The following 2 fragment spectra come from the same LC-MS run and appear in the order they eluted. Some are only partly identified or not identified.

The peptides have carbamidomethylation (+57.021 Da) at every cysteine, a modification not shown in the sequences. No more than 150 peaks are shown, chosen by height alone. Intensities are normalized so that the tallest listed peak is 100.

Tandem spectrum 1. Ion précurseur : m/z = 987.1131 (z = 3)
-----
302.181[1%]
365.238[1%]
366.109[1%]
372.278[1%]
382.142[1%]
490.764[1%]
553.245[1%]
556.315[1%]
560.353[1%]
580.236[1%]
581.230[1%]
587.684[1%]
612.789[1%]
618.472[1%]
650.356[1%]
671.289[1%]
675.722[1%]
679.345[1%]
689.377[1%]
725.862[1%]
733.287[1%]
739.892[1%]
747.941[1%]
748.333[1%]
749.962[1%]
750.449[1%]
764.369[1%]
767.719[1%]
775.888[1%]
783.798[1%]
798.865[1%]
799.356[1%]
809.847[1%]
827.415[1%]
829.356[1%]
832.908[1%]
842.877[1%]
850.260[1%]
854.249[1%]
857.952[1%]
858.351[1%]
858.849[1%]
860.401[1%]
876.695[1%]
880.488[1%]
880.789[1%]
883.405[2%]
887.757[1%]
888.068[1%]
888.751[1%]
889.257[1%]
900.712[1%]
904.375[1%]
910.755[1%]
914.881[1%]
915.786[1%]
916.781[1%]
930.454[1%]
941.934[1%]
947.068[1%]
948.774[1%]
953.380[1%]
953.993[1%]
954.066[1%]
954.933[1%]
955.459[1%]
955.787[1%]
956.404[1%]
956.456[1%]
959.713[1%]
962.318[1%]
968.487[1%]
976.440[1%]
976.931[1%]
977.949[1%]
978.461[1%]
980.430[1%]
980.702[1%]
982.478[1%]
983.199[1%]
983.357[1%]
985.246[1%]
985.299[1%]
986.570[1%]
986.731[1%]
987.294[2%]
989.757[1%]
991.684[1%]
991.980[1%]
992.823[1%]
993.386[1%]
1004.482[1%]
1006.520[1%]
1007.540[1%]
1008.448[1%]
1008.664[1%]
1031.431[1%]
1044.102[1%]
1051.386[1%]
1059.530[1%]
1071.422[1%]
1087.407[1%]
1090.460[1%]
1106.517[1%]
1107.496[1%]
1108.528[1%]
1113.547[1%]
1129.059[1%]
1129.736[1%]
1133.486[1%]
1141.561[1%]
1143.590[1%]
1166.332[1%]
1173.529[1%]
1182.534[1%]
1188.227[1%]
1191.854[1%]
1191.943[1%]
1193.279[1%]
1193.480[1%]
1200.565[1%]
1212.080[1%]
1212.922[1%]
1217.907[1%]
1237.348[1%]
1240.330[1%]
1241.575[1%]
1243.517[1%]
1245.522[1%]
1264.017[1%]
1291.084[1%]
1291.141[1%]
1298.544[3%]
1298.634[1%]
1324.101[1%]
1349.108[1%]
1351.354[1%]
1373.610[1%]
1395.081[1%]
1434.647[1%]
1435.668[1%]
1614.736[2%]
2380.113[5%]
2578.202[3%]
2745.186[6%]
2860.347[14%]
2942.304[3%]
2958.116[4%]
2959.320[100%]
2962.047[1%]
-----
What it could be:
1. TLS(+79.97)PTPASATAPTSQGIPTSDEEST(+79.97)PKK: outside chance, 20%
2. TLS(+79.97)PTPASATAPTSQGIPTSDEES(+79.97)TPKK: outside chance, 10%
3. TLS(+79.97)PTPASATAPTSQGIPTS(+79.97)DEESTPKK: outside chance, 5%
4. TLSPT(+79.97)PASATAPTSQGIPTSDEEST(+79.97)PKK: outside chance, 5%
Fragment annotation for the first candidate: 2959.320 (p) | 2745.186 (y(26)) | 2380.113 (y(23)) | 2578.202 (y(25)) | 1298.544 (y(11)) | 382.142 (b(3)) | 1141.561 (y(23)-H3PO4++) | 798.865 (y(14)++) | 1324.101 (y(26)-H3PO4++) | 1200.565 (y(11)-H3PO4) | 580.236 (b(5)) | 1106.517 (y(21)++) | 748.333 (b(7)) | 650.356 (b(7)-H3PO4)

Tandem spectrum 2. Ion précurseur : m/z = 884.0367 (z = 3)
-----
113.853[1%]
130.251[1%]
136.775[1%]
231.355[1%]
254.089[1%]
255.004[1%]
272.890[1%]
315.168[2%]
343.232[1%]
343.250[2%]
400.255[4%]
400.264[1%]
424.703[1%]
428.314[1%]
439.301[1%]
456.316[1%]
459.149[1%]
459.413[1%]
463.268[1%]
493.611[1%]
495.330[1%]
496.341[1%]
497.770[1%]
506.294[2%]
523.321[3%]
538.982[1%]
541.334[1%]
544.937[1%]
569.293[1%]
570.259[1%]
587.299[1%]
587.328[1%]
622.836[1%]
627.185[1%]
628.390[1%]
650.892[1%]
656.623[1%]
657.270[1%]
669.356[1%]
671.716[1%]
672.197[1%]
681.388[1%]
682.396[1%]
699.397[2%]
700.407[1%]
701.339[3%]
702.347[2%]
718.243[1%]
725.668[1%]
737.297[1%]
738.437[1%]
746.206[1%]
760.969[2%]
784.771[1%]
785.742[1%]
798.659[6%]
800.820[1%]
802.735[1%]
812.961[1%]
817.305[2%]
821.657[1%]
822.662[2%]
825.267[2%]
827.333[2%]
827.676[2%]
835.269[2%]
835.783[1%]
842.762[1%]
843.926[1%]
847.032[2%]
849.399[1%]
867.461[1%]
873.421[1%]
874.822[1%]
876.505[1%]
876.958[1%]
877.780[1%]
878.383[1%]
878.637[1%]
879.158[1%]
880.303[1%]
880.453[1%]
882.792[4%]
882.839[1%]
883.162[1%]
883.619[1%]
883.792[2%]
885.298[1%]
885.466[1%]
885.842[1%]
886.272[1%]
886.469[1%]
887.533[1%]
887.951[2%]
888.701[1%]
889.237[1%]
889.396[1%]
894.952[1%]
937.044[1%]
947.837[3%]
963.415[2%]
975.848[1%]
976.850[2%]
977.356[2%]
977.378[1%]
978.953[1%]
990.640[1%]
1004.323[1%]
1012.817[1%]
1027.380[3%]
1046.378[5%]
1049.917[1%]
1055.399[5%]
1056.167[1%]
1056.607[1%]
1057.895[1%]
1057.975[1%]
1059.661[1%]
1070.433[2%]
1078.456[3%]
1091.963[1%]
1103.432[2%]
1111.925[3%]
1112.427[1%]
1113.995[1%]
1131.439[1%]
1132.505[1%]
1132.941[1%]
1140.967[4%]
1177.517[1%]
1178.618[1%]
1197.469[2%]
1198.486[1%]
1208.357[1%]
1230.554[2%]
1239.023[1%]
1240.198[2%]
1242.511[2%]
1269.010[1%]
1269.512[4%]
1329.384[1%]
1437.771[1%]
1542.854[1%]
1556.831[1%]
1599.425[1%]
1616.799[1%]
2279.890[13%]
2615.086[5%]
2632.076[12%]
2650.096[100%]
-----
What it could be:
1. IGSLGLGTGEDDDY(+79.97)VDDFNSTSHR: probable, 90%
Monoisotopic mass: 2649.0868 Da; Bond coverage: 14 of 23
Fragment annotation: 2650.096 (p) | 2279.890 (y(20)) | 1046.378 (y(18)-H2O++) | 1055.399 (y(18)++) | 947.837 (y(15)++) | 523.321 (b(6)-H2O) | 701.339 (y(6)) | 1078.456 (y(9)) | 1111.925 (y(19)++) | 827.333 (y(22)+++) | 702.347 (y(6) iso1) | 963.415 (y(8)) | 1230.554 (b(13)) | 817.305 (y(13)-NH3++) | 315.168 (int. GSLG) | 1103.432 (y(19)-NH3++) | 699.397 (b(8)) | 1112.427 (y(19)++ iso1) | 700.407 (b(8) iso1) | 874.822 (y(14)-NH3++) | 867.461 (b(10)-H2O) | 424.703 (y(7)++) | 681.388 (b(8)-H2O) | 1177.517 (y(10)) | 1131.439 (y(20)-H2O++) | 570.259 (y(5)-NH3) | 682.396 (b(8)-H2O iso1) | 1269.010 (y(23)++) | 587.299 (y(5)) | 541.334 (b(6))

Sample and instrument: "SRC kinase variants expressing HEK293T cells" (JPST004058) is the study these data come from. Species: Homo sapiens. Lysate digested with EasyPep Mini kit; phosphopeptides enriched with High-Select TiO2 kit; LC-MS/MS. The proteins had been digested by trypsin.